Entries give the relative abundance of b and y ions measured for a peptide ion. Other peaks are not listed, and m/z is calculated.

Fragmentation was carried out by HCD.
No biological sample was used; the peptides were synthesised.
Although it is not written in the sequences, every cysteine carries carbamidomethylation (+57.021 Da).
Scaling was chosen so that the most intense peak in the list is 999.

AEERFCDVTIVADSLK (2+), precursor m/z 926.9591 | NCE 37
[147.113 659] "y1"
[201.087 100] "b2"
[260.197 320] "y2"
[347.229 490] "y3"
[462.256 200] "y4"
[486.231 130] "b4"
[504.216 140] "b8++"
[533.293 340] "y5"
[554.740 330] "b9++"
[611.282 70] "b10++"
[632.361 210] "y6"
[745.445 40] "y7"
[793.330 100] "b6"
[846.493 40] "y8"
[908.357 999] "b7"
[945.562 50] "y9"
[1007.425 270] "b8"
[1108.473 799] "b9"
[1221.557 549] "b10"
[1320.625 220] "b11"
[1391.662 60] "b12"
[1506.689 599] "b13"
[1593.721 130] "b14"

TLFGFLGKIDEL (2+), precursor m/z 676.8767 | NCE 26
[132.102 120] "y1"
[215.139 859] "b2"
[261.145 40] "y2"
[362.207 120] "b3"
[376.171 40] "y3"
[419.229 90] "b4"
[467.766 50] "y8++"
[489.255 30] "y4"
[546.808 50] "b10++"
[566.297 90] "b5"
[569.811 160] "y10++"
[611.329 30] "b11++"
[617.350 90] "y5"
[626.353 10] "y11++"
[674.372 729] "y6"
[679.381 70] "b6"
[736.403 20] "b7"
[787.456 490] "y7"
[864.498 40] "b8"
[934.524 220] "y8"
[977.582 140] "b9"
[991.546 639] "y9"
[1092.609 190] "b10"
[1138.614 999] "y10"
[1221.651 140] "b11"

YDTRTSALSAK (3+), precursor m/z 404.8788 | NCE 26
[147.113 50] "y1"
[218.150 30] "y2"
[279.098 50] "b2"
[305.182 70] "y3"
[417.246 20] "y8++"
[418.266 50] "y4"
[467.769 649] "y9++"
[489.303 30] "y5"
[525.283 999] "y10++"
[576.335 10] "y6"
[795.363 20] "b7"